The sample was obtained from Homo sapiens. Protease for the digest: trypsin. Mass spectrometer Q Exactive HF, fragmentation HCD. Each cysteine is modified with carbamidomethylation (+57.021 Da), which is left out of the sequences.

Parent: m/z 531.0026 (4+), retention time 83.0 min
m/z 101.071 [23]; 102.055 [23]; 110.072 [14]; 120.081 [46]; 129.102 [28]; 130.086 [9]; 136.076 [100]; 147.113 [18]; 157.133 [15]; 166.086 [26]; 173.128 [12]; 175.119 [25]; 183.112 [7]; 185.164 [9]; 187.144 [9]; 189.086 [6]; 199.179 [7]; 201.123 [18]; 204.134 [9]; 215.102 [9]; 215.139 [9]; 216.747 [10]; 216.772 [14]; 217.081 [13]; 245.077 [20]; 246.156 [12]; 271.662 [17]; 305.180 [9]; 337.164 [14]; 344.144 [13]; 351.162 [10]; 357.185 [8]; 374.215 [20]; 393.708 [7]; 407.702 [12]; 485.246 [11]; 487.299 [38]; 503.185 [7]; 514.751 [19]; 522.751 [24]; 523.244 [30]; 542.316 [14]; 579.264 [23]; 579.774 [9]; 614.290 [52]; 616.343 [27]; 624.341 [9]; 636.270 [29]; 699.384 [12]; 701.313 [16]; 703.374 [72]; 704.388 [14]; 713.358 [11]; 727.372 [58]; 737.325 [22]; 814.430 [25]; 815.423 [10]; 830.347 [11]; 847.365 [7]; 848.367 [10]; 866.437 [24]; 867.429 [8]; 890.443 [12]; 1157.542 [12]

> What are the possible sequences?
  KHGCAFLVDEVQTGGGCTGK 0.99

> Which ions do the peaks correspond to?
147.113 (y1), 204.134 (y2), 305.180 (y3), 579.264 (y6), 636.270 (y7), 737.325 (y8), 701.313 (b6), 351.162 (b6++), 407.702 (b7++), 514.751 (b9++), 1157.542 (b10), 129.102 (y1-H2O), 130.086 (y1-NH3), 847.365 (y9-H2O), 848.367 (y9-NH3), 344.144 (internal VDE), 101.071 (immonium Q), 102.055 (immonium E), 110.072 (immonium H), 120.081 (immonium F)

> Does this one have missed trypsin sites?
Cleavage did not occur after K1; the total is 1.

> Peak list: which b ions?
b6, b7, b9 and b10.

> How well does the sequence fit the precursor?
+1.6 ppm, based on a calculated m/z of 531.0018.